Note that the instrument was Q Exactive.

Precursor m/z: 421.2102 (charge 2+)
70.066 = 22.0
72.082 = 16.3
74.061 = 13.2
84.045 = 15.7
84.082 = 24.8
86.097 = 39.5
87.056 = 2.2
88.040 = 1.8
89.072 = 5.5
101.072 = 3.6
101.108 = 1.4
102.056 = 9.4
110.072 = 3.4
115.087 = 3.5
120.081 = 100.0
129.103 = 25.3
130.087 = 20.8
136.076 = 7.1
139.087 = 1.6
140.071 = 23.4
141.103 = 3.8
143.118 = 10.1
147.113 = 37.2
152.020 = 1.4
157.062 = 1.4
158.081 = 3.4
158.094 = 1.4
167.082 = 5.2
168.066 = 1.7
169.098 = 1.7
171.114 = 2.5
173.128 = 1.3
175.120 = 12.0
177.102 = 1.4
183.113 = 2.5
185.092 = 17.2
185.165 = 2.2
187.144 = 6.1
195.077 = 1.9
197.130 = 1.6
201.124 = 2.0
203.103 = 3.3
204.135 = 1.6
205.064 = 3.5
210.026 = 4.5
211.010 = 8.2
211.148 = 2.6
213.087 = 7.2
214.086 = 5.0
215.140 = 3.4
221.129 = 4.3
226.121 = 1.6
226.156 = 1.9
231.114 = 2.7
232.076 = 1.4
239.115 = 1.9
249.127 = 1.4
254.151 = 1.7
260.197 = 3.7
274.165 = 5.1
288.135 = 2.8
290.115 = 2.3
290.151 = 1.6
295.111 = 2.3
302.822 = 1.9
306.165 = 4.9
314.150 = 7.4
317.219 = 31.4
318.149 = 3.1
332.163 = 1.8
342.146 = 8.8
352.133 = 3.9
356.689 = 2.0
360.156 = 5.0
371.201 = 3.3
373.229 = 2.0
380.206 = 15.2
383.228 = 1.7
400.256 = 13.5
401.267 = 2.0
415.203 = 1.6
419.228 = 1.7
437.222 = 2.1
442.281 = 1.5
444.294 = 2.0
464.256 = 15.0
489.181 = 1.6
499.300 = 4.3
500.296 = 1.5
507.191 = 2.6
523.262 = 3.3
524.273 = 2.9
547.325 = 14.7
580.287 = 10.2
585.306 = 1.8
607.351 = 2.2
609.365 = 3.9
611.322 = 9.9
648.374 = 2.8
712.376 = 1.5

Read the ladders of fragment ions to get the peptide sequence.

In neutral form, the 2+ precursor at m/z 421.2102 has a mass of 840.406 Da.

y ladder (C-terminus first), start = water + proton (19.018):
y1 147.113: +128.095 = K
y2 260.197: +113.084 = L/I
y3 317.219: +57.022 = G
y4 464.256: +147.037 = M(+15.99)
y5 611.322: +147.066 = F
y6 712.376: +101.054 = T
Taking the last y ion from MH+ leaves 129.04 = E

The peptide comes out as ETFM[Oxidation]GLK, calculated mass 840.405 Da. The ladders do not distinguish L from I.

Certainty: firm, 99%
Matched peaks: immonium T 74.061, immonium E-H2O 84.045, immonium K-NH3 84.082, immonium L/I 86.097, immonium K 101.108, a1 102.056, immonium F 120.081, y1-H2O 129.103, y1-NH3 130.087, int GL-CO 143.118, y1 147.113, int GL 171.114, a2 203.103, int M[Oxidation]G 205.064, b2-H2O 213.087, int TF-CO 221.129, int TF-H2O 231.114, int TF 249.127, y2 260.197, y5-CH4SO++ 274.165, int FM[Oxidation] 295.111, y5++ 306.165, y3 317.219, int M[Oxidation]GL 318.149, int FM[Oxidation]G 352.133, y6++ 356.689, b3-H2O 360.156, y4-CH4SO 400.256, y4-CH4SO 13C 401.267, y4 464.256, b4-H2O 507.191, y5-CH4SO 547.325, y5 611.322, y6-CH4SO 648.374, y6 712.376